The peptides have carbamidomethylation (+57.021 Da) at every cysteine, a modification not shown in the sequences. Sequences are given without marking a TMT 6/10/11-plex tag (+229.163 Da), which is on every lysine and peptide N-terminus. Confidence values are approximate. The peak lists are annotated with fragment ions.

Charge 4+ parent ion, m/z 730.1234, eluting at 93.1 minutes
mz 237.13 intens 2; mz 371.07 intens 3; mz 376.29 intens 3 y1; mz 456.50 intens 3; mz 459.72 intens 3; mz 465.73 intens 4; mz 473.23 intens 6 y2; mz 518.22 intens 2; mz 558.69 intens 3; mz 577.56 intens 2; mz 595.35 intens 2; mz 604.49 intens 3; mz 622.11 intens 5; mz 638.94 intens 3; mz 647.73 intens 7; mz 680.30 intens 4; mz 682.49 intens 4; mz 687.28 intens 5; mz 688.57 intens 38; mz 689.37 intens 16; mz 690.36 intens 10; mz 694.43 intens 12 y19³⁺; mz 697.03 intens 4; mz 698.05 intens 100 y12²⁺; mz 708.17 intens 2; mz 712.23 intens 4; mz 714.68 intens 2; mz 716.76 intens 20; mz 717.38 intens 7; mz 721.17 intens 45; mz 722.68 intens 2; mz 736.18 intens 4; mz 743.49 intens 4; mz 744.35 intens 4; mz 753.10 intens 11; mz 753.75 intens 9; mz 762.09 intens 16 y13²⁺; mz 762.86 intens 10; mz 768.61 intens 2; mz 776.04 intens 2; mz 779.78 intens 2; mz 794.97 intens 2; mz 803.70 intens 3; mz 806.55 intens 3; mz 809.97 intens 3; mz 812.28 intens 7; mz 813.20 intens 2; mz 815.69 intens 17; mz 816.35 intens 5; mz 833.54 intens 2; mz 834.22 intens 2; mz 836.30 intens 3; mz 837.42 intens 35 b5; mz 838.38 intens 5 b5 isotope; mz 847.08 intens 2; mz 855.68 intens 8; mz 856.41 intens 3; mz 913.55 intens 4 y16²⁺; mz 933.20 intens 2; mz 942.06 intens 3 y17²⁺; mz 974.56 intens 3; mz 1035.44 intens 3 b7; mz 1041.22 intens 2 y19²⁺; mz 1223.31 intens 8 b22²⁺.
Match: MSLEFPTGDSTQPNGGLSHTGTPK (prob. 90%)
Mods: only the fixed ones; Molecular formula: C120[13C]8H203N31[15N]2O42S; Calculated mass: 2916.4693 Da; Precursor mass error: -1.7 ppm; Intensity explained: 38%; Bonds covered: 7 of 23; Species: Homo sapiens; Stretches of unproven order: M1-F5, P6-T7, D9-T11, P13-T22

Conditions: The material is from Homo sapiens. The proteins were cleaved with trypsin. Acquisition details: instrument Orbitrap Fusion, fragmentation CID. MS2 resolution: low (0.5 m/z tolerance).